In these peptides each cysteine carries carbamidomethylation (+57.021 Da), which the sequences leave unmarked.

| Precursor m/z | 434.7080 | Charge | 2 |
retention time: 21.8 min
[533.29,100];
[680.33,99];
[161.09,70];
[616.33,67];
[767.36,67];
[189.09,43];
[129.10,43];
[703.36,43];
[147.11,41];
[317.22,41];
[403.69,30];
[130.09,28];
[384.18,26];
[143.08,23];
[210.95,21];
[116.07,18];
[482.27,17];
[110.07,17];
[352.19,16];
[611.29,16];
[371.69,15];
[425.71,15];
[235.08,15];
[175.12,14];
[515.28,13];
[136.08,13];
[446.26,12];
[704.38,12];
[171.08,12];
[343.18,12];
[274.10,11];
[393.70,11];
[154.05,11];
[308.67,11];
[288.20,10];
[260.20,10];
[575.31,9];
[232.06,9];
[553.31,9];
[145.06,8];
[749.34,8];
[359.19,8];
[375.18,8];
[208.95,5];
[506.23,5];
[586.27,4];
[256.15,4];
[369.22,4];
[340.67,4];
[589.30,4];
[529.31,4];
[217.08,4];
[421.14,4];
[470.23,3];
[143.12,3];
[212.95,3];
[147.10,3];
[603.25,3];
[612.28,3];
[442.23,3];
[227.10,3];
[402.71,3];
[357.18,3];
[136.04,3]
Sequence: TSM(+15.99)SEGIK [almost certain]
Mods: oxidation on M3 | Monoisotopic mass: 867.4008 Da | Precursor error: +0.8 ppm | Bonds covered: 7 of 7 | Organism: Homo sapiens | Order not shown by the fragments: none
Fragment ions:
| m/z | ion |
|---|---|
| 129.10 | y1-H2O |
| 130.09 | y1-NH3 |
| 147.11 | y1 |
| 161.09 | a2 |
| 171.08 | b2-H2O |
| 189.09 | b2 |
| 217.08 | internal-SE |
| 235.08 | internal-SM(+15.99) |
| 260.20 | y2 |
| 274.10 | internal-SEG |
| 308.67 | y6-CH4SO(2+) |
| 317.22 | y3 |
| 340.67 | y6(2+) |
| 352.19 | y7-CH4SO(2+) |
| 375.18 | y7-H2O(2+) |
| 384.18 | y7(2+) |
| 402.71 | precursor-CH4SO(2+) |
| 421.14 | internal-M(+15.99)SEG |
| 425.71 | precursor-H2O(2+) |
| 446.26 | y4 |
| 515.28 | y5-H2O |
| 533.29 | y5 |
| 616.33 | y6-CH4SO |
| 680.33 | y6 |
| 703.36 | y7-CH4SO |
| 749.34 | y7-H2O |
| 767.36 | y7 |

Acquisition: Sample from Homo sapiens. Proteolysis: trypsin. For these spectra the fragmentation method was HCD.